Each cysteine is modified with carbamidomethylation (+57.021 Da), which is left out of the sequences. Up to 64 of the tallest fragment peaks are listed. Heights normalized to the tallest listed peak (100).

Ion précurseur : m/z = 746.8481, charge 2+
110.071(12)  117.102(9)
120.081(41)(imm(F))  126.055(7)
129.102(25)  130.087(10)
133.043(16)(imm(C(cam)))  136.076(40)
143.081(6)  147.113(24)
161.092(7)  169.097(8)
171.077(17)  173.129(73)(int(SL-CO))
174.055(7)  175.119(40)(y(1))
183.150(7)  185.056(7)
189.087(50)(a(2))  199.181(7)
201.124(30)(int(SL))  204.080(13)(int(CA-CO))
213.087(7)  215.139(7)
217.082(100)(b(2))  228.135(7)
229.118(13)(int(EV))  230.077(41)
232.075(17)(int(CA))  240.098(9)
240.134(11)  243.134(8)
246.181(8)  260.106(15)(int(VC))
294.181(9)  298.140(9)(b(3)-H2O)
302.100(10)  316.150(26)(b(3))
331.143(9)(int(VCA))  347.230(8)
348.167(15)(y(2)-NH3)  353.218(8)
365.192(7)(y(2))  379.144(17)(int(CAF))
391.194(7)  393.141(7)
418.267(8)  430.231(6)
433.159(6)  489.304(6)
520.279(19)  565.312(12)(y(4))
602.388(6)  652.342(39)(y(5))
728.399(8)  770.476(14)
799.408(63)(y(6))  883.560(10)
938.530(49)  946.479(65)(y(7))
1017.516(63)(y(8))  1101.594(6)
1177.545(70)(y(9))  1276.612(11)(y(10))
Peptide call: SEVCAFFSSLW(kyn)R
Estimated confidence: 90%
Lower-ranked matches: n/a
Chemical formula: C67H97N17O20S
Calculated monoisotopic mass: 1491.6817 Da
Precursor error: -0.0 ppm
Share of listed intensity explained: 63%
Bonds covered: 9 of 11
Measured neutral mass: 1491.682 Da
Residues whose order the peaks leave open: S1-E2, S9-L10

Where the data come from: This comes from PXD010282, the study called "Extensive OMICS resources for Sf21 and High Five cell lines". Species in the dataset: Spodoptera frugiperda and Trichoplusia ni. Recorded for this sample: strain: Sf21; material: cells; extract: tryptic peptides, high pH reversed-phase prefractionated; method: MaxQuant Andromeda peak list, HCD FTMS. The enzyme used for digestion was trypsin. Peaks come from MaxQuant's processed lists, in which most multiply charged fragments are given as 1+.